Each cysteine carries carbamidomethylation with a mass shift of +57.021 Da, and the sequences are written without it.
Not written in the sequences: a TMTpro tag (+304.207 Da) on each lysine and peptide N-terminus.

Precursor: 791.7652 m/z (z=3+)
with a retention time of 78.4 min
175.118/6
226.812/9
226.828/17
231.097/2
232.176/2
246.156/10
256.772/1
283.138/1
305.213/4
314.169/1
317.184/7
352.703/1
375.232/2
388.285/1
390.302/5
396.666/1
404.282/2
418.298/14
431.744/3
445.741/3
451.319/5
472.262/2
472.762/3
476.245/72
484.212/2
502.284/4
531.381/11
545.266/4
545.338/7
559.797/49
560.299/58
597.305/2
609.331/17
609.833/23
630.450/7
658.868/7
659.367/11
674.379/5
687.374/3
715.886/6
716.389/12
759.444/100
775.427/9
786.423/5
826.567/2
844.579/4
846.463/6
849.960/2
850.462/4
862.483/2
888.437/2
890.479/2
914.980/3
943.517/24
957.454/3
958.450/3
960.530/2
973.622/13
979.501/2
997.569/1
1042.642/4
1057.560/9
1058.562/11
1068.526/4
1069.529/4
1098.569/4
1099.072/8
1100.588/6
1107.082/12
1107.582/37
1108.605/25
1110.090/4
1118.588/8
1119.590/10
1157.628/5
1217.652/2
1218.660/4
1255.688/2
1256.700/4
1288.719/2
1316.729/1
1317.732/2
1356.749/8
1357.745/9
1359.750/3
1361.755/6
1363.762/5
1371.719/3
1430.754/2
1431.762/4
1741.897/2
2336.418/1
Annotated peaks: 560.299 b7++ iso1 | 559.797 b7++ | 943.517 y9 | 609.833 b8++ iso1 | 609.331 b8++ | 1058.562 y10 iso1 | 659.367 b9++ iso1 | 1119.590 b7 iso1 | 775.427 y7 | 1057.560 y10 | 1118.588 b7 | 545.338 y5 | 317.184 b3++ | 658.868 b9++ | 715.886 b10++ | 175.118 y1 | 846.463 y8 | 674.379 y6 | 305.213 whole tag | 850.462 b13++ | 502.284 b6++ | 914.980 b14++ | 445.741 b5++ | 687.374 b4-NH3 | 375.232 y3 | 1255.688 y12 | 890.479 b5 | 472.262 y9++ | 1217.652 b8 | 862.483 a5 | 1430.754 b10 | 1317.732 b9 iso1 | 283.138 int. NPA | 1316.729 b9 | 352.703 b4++ | 314.169 int. DVV
Leading candidate: RGDAWIDVVNPATEAVISR
Match confidence: 99%
PTMs: only the fixed ones
Formula: C98[13C]7H170N28[15N]2O32
Monoisotopic mass: 2372.2773 Da
Error: -1.5 ppm
Share of listed intensity explained: 39%
Backbone bonds with an ion: 14 of 18
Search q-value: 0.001
Specificity: one end was not made by the enzyme
Stretches of unproven order: R1-D3, A15-V16, I17-S18

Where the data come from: Proteins were proteolysed with trypsin. Instrument used: Orbitrap Fusion Lumos.